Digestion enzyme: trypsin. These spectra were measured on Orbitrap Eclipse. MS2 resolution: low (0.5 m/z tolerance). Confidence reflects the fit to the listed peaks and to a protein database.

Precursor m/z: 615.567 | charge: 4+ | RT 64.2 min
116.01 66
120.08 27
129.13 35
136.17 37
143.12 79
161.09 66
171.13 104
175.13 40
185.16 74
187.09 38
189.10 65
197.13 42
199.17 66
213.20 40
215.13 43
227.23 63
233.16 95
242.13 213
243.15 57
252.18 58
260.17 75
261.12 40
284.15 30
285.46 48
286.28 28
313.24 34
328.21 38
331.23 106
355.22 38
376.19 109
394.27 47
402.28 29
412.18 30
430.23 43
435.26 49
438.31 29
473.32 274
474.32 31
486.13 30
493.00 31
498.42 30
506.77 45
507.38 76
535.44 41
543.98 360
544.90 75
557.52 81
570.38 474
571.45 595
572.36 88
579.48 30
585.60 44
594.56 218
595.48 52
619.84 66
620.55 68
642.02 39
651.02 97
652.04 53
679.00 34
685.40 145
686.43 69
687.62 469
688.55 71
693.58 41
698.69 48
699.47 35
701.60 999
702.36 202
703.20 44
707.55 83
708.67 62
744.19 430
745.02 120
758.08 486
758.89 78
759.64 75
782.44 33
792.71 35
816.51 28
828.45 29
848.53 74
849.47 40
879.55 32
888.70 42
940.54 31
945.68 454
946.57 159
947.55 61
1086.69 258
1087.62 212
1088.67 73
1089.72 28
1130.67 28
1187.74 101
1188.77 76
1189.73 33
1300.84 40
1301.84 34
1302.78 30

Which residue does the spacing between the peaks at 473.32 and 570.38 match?
Difference 97.06, in line with proline (P) (residue mass 97.05).

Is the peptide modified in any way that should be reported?
The answer is no.

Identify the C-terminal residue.
R, that is, arginine.

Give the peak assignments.
129.13: a1, 136.17: immonium Y, 175.13: y1, 435.26: b3, 473.32: y4, 474.32: y4 13C, 570.38: y5, 571.45: b9²⁺, 651.02: y11-H2O²⁺, 685.40: y6, 686.43: y6 13C, 701.60: b11²⁺, 758.08: b12²⁺, 848.53: y7, 849.47: y7 13C, 945.68: b15²⁺ or y8, 1086.69: b18²⁺

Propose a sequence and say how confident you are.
{"RYDRPVPQEPYIPYDPNALR": "99%"}

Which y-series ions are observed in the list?
y1, y4, y5, y6 and y7.

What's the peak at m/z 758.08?
The ion b12²⁺ gives the peak at m/z 758.08; it corresponds to the first 12 residues (RYDRPVPQEPYI), charge 2+.

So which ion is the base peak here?
Ion: b11²⁺. m/z: 701.60. Corresponds to the first 11 residues (RYDRPVPQEPY), charge 2+.